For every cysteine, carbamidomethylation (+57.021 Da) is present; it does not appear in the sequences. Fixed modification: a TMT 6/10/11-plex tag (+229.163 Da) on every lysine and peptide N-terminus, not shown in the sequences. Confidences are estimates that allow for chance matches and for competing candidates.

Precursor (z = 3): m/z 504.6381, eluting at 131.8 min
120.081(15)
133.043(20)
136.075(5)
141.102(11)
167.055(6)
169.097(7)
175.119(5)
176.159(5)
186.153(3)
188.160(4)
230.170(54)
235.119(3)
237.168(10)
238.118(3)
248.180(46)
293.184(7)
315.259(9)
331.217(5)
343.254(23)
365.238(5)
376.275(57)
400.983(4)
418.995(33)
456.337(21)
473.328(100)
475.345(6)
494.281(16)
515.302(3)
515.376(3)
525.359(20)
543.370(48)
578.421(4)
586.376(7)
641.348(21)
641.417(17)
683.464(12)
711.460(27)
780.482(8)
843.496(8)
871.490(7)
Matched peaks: {"y1": 376.28, "y2": 473.33, "y2++": 237.17, "y4": 641.42, "b1": 343.25, "b2": 456.34, "b3": 543.37, "b5": 711.46, "b6": 871.49, "b3-H2O": 525.36, "a1": 315.26, "a3": 515.38, "a5": 683.46, "a6": 843.50, "PA-CO internal": 141.10, "PA internal": 169.10, "Imm-C(cam)": 133.04, "intact tag": 230.17}
Sequence: LLSPACPAPK
Assignment confidence: 99%
Mods: only the fixed ones | Theoretical neutral mass: 1510.8947 Da | Share of listed intensity explained: 68% | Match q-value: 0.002 | Protein's organism: Homo sapiens | Order not fixed by the main ion series: P4-A5, P7-A8

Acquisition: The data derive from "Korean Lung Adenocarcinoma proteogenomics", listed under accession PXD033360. The sample was obtained from Homo sapiens. The sample: material: lung tissue; clinical group: never-smoker lung adenocarcinoma without EGFR or ALK alteration; extract: tryptic peptides, high-pH reversed-phase fraction, global proteome; fraction: 23. The proteins were cleaved with trypsin. Mass spectrometer Q Exactive, fragmentation HCD.